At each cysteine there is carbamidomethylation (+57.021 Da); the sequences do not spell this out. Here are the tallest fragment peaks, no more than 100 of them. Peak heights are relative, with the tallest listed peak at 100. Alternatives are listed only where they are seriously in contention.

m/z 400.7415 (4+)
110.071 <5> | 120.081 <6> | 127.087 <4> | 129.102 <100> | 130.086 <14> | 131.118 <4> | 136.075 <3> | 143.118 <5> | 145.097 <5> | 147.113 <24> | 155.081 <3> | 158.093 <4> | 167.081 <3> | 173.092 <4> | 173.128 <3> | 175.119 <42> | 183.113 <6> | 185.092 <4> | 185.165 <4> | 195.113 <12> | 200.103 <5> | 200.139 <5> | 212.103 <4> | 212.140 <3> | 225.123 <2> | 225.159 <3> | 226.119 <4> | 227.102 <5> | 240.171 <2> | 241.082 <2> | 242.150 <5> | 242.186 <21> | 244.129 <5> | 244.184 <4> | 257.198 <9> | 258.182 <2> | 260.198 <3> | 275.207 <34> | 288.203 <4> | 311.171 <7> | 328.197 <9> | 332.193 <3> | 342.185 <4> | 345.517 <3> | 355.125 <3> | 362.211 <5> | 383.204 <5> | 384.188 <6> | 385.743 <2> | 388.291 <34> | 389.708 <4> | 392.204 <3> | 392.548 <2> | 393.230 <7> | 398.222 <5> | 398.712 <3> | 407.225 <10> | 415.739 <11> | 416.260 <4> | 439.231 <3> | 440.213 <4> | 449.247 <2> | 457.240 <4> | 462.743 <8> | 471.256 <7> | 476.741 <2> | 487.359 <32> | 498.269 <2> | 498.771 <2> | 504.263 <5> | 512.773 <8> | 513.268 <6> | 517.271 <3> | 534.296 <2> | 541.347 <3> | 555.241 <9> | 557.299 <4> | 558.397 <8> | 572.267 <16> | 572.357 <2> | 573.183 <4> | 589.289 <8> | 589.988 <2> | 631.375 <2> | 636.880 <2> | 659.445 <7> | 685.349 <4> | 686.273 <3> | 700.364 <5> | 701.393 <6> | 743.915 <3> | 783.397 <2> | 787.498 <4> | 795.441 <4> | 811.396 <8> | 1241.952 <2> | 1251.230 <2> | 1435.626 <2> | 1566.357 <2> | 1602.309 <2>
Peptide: KAQEDKLQTAVLKK
Match confidence: 99%
Not ruled out: none
Intensity explained: 62% | Backbone bonds with an ion: 12 of 13 | Protein: Caldesmon (CALD1, Q05682) | Protein positions: 422-435 | Neutral mass: 1598.937 Da | Order not shown by the fragments: K1-A2
Interpreted peaks: y1-18 at 129.102; y1-17 at 130.086; internal TA-28 at 145.097; y1 at 147.113; internal TA-18 at 155.081; internal TA at 173.092; b2-17 at 183.113; internal AQ at 200.103; b2 at 200.139; internal LQ at 242.150; internal KL at 242.186; internal DK at 244.129; y4(2+) at 244.184; y2-18 at 257.198; y2-17 at 258.182; y2 at 275.207; b3-17 at 311.171; b3 at 328.197; y7-17(2+) at 385.743; y3 at 388.291; b7-18(2+) at 398.222; b7-17(2+) at 398.712; b7(2+) at 407.225; b4-18 at 439.231; b4-17 at 440.213; b4 at 457.240; b8-17(2+) at 462.743; b8(2+) at 471.256; y4 at 487.359; b9-18(2+) at 512.773; b9-17(2+) at 513.268; b5-17 at 555.241; b10(2+) at 557.299; y5 at 558.397; b5 at 572.267; y10(2+) at 572.357; y11(2+) at 636.880; y6 at 659.445; b6 at 700.364; y7 at 787.498; b7-18 at 795.441

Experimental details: Sample from Homo sapiens. Sample conditions: clinical group: histologically normal; time: adult; material: urinary bladder; extract: SDS-PAGE gel protein fractionation; method: gel fractionation, LTQ Orbitrap Elite; fraction: 16. Proteins were digested with trypsin. Ion dissociation was performed by HCD.